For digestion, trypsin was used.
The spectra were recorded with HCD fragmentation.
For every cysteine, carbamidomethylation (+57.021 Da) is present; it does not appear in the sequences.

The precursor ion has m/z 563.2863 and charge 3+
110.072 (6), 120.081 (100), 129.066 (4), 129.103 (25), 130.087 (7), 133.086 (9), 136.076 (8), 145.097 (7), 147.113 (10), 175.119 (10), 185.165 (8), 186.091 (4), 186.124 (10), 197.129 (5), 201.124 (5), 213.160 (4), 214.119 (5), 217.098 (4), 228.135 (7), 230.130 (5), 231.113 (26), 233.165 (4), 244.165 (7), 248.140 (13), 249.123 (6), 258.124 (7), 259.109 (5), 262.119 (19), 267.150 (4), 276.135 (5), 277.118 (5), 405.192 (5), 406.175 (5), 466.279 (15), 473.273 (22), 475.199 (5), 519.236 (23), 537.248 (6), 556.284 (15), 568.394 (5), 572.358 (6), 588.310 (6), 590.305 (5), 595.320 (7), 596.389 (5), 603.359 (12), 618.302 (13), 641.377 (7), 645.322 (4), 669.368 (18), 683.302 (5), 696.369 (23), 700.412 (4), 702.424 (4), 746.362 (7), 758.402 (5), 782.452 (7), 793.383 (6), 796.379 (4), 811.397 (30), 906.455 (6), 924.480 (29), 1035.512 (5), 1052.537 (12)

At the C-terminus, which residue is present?
K = lysine.

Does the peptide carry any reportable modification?
No, there is none to report.

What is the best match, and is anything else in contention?
QFFNVQLDTEYRK
Posterior probability: 99%

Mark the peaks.
y1 +K 147.113
y3 +YR 466.279
y4 +E 595.320
y5 +T 696.369
y6 +D 811.397
y7 +L 924.480
y8 +Q 1052.537
b2 +QF 276.135
b4 +FN 537.248
y1-H2O 129.103
y1-NH3 130.087
y6-H2O 793.383
y8-NH3 1035.512
b2-H2O 258.124
b2-NH3 259.109
b3-H2O 405.192
b3-NH3 406.175
b4-H2O 519.236
b5-H2O 618.302
b6-H2O 746.362
a2 248.140
NV-CO internal 186.124
NV internal 214.119
VQ internal 228.135
FN internal 262.119
imm F 120.081
imm Y 136.076
Likely co-fragmented peptide: RGDINLLM(ox)LGDPGTAK (3+), giving y5 473.273, b5 556.284, y7 645.322, b6 669.368, y8 758.402, b7 782.452